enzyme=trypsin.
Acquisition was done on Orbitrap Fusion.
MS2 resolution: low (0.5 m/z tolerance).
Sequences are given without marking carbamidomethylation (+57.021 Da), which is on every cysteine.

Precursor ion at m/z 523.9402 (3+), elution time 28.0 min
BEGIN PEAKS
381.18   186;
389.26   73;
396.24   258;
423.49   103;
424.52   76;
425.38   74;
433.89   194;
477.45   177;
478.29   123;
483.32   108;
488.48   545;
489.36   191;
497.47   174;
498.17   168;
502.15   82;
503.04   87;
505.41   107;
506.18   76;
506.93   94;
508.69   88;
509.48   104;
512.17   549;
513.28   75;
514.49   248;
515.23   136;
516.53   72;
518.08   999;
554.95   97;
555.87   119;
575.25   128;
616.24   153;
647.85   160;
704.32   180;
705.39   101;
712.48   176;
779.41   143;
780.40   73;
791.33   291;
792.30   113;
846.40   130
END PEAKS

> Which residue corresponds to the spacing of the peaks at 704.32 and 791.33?
gap=87.01; residue=serine (S); residue mass=87.03

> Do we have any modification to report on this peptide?
No, none.

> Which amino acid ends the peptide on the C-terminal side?
It is lysine (K).

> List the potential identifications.
KSSILSYSEDALEK
Probability correct: 0.99
Lower-ranked matches: n/a

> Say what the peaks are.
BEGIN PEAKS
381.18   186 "b7-18^2+";
389.26   73 "y3";
396.24   258 "y7^2+";
423.49   103 "?";
424.52   76 "?";
425.38   74 "?";
433.89   194 "b8^2+";
477.45   177 "?";
478.29   123 "?";
483.32   108 "?";
488.48   545 "?";
489.36   191 "?";
497.47   174 "?";
498.17   168 "b9^2+";
502.15   82 "?";
503.04   87 "?";
505.41   107 "?";
506.18   76 "?";
506.93   94 "?";
508.69   88 "?";
509.48   104 "?";
512.17   549 "?";
513.28   75 "?";
514.49   248 "?";
515.23   136 "?";
516.53   72 "?";
518.08   999 "precursor-18^3+";
554.95   97 "?";
555.87   119 "b10^2+";
575.25   128 "y5";
616.24   153 "b6";
647.85   160 "b12^2+";
704.32   180 "y6";
705.39   101 "y6 M+1";
712.48   176 "b13^2+ or y13-18^2+";
779.41   143 "b7";
780.40   73 "b7 M+1";
791.33   291 "y7";
792.30   113 "y7 M+1";
846.40   130 "?"
END PEAKS

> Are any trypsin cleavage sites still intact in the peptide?
1 in total, after K1.

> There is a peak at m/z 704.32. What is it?
Ion y6 is the peak at m/z 704.32: the last 6 residues (EDALEK), charge 1+.